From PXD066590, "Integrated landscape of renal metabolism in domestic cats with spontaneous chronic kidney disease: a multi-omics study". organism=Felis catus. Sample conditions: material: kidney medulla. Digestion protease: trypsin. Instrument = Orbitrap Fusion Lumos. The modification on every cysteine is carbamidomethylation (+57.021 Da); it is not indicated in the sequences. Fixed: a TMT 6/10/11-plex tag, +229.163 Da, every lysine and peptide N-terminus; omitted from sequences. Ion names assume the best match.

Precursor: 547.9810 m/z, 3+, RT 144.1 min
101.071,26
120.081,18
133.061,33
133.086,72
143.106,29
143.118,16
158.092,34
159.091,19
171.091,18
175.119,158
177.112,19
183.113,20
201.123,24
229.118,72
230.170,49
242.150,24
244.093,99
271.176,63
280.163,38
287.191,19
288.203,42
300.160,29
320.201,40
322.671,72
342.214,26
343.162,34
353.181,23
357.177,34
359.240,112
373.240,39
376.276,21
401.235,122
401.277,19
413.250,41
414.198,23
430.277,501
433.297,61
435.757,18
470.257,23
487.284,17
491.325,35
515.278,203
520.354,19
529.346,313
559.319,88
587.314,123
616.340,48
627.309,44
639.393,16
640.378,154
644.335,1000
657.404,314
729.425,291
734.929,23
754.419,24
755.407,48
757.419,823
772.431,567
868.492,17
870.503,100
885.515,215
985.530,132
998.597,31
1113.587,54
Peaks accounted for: 175.119 y1 +R | 288.203 y2 +L | 359.240 y3 +A | 430.277 y4 +A | 529.346 y5 +V | 657.404 y6 +Q | 772.431 y7 +D | 885.515 y8 +L | 998.597 y9 +L | 287.191 b1 +G | 401.235 b2 +N | 587.314 b3 +W | 644.335 b4 +G | 757.419 b5 +L | 870.503 b6 +L | 985.530 b7 +D | 1113.587 b8 +Q | 158.092 y1-NH3 | 271.176 y2-NH3 | 342.214 y3-NH3 | 413.250 y4-NH3 | 640.378 y6-NH3 | 754.419 y7-H2O | 755.407 y7-NH3 | 868.492 y8-NH3 | 627.309 b4-NH3 | 373.240 a2 | 559.319 a3 | 616.340 a4 | 729.425 a5 | 201.123 internal-LD-CO | 229.118 internal-LD | 242.150 internal-VAA | 244.093 internal-DQ | 343.162 internal-DQV | 357.177 internal-LDQ | 414.198 internal-DQVA | 101.071 imm(Q) | 159.091 imm(W) | 230.170 cleaved tag
Proposed peptide: GNWGLLDQVAALR (prob. 0.99)
PTMs: only the fixed ones
Monoisotopic mass: 1640.9201 Da
Precursor error: +0.6 ppm
Share of listed intensity explained: 87%
Bond coverage: 12 of 12